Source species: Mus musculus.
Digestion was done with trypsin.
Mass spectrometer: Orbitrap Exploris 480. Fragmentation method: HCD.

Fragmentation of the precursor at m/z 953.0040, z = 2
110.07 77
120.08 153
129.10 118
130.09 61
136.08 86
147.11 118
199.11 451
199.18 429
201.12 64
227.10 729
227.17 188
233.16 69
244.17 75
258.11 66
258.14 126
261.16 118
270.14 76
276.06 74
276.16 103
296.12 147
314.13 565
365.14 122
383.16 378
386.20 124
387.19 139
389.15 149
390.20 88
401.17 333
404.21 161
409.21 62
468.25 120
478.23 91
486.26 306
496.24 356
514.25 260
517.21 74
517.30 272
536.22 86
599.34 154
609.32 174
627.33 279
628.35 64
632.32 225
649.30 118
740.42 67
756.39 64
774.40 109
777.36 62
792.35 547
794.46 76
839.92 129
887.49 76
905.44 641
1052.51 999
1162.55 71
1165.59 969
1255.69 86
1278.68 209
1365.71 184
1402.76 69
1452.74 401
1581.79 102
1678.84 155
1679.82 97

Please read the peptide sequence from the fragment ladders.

The neutral mass of the precursor (m/z 953.0040, 2+) is 1903.993 Da.

y ions read from the C-terminal end; the starting point is water plus a proton (19.018):
y1 147.11: +128.09 = K
y2 276.16: +129.05 = E
y3 404.21: +128.05 = Q
y4 517.30: +113.09 = L/I
y5 632.32: +115.02 = D
y6 792.35: +160.03 = C(+57.02)
y7 905.44: +113.09 = L/I
y8 1052.51: +147.07 = F
y9 1165.59: +113.08 = L/I
y10 1278.68: +113.09 = L/I
y11 1365.71: +87.03 = S
y12 1452.74: +87.03 = S
y13 1581.79: +129.05 = E
y14 1678.84: +97.05 = P
Last y ion to MH+: 226.16 = a mass that would fit L/I + L/I

b series | from N-terminus | start H+ (1.007):
b2 227.17: +226.16 = a mass that would fit L/I + L/I
b 627.33: +400.16 = a stretch that the mass alone does not identify
b 740.42: +113.09 = L/I

Putting the steps together: <gap 226.16>PESSLLFLC(+57.02)DLQEK. This is not a full sequence. Read L as L or I.

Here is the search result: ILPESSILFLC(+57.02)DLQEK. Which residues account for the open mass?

IL accounts for the 226.16 gap (calc. 226.168).
The peptide's calculated mass is 1903.997 Da.

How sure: firm, 99%
Fragment matches:
147.11,y1+
276.16,y2+
404.21,y3+
517.30,y4+
632.32,y5+
792.35,y6+
905.44,y7+
1052.51,y8+
1165.59,y9+
1278.68,y10+
1365.71,y11+
1452.74,y12+
1581.79,y13+
1678.84,y14+
839.92,y14++
227.17,b2+
627.33,b6+
740.42,b7+
129.10,y1-H2O+
130.09,y1-NH3+
258.14,y2-H2O+
386.20,y3-H2O+
387.19,y3-NH3+
609.32,b6-H2O+
199.18,a2+
599.34,a6+
199.11,int PE-CO
201.12,int SI
227.10,int PE
233.16,int LF-CO
258.11,int QE
261.16,int LF
276.06,int C(+57.02)D
296.12,int PES-H2O
314.13,int PES
389.15,int LC(+57.02)D
401.17,int PESS
514.25,int PESSI
517.21,int C(+57.02)DLQ
536.22,int FLC(+57.02)D
120.08,immonium F